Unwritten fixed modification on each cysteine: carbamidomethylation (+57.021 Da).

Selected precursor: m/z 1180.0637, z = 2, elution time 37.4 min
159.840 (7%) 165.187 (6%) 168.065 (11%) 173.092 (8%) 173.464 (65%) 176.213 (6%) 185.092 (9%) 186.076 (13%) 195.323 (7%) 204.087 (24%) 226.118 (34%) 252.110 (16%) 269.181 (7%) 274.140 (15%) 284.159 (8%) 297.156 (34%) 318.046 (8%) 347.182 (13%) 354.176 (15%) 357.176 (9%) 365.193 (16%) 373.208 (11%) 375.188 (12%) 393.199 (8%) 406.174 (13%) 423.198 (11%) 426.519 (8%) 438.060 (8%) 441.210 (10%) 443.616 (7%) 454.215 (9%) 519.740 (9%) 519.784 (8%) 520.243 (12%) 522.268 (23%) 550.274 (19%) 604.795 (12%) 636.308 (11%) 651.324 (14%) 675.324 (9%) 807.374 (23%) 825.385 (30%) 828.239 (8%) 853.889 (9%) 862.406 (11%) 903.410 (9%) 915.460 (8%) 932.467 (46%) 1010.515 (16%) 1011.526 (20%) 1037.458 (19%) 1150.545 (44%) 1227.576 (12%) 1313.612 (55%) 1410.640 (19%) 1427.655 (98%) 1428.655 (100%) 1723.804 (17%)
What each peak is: y4 393.199, y10 932.467, b2 +HN 252.110, b3 +I 365.193, b5 +GQ 550.274, b6 +T 651.324, b8 +SS 825.385, b10 +PD 1037.458, b11 +I 1150.545, b12 +Y 1313.612, b13 +N 1427.655, b16 +PQA 1723.804, b16 2+ 862.406, y2-H2O 173.092, y3-H2O 274.140, y4-H2O 375.188, b3-H2O 347.182, b8-H2O 807.374, b13-NH3 1410.640, b16-NH3 2+ 853.889, int SP 185.092, int PQ 226.118, int PQA 297.156, int PQAG 354.176, int VTTA 373.208, int PQAGS 441.210, b13 13C 1428.655
Ranked matches:
  HNIGQTSSPDIYNPQAGSVTTAT [very high]
PTMs: none
Theoretical neutral mass: 2358.1088 Da
Matched intensity: 65%
Backbone bonds with an ion: 11 of 22
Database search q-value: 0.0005

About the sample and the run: Conditions of this sample: organism: mouse gut microbiome with Escherichia coli spike-in; material: feces peptides spiked with E. coli peptides; treatment: 13C-labeled E. coli peptide spike-in; dose: 2 atom% 13C. The protein sample was treated with trypsin for digestion. Fragmentation by HCD; spectra measured on Orbitrap Fusion.